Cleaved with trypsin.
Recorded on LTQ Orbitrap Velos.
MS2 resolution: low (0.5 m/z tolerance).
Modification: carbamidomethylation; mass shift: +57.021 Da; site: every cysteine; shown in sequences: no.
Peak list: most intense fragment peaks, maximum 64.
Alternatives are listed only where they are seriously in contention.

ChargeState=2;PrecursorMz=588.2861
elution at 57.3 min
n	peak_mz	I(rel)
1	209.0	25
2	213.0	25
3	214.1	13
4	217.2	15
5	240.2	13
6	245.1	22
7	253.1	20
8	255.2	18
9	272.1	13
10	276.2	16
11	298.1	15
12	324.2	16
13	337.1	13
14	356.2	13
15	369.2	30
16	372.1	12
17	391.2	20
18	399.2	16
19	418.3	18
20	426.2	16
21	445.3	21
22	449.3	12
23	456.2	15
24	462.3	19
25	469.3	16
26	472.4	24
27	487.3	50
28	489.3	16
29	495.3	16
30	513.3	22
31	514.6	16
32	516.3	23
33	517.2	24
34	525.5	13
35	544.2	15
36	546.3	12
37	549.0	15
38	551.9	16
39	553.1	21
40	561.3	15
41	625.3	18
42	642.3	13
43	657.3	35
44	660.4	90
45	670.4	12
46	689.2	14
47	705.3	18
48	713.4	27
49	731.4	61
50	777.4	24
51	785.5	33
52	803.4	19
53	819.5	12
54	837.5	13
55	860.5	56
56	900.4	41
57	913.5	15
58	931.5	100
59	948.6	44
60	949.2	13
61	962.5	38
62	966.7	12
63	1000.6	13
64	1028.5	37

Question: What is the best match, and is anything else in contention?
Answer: FPAEAPTADKE (0.99)

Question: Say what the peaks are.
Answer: a2 (217.2), b2 (245.1), y2 (276.2), y3 (391.2), b4 (445.3), y4 (462.3), b5 (516.3), y5-NH3 (546.3), y6-H2O (642.3), y6 (660.4), y7 (731.4), b8 (785.5), y8 (860.5), b9 (900.4), y9-H2O (913.5), y9 (931.5), y10 (1028.5)

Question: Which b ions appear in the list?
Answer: b2, b4, b5, b8 and b9.

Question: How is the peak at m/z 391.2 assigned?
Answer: The ion at m/z 391.2 is y3, corresponding to the last 3 residues (DKE), charge 1+.

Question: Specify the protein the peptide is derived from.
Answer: serine--tRNA ligase (CGC20_30630, A0A3S5H6H8), residues 464 to 474.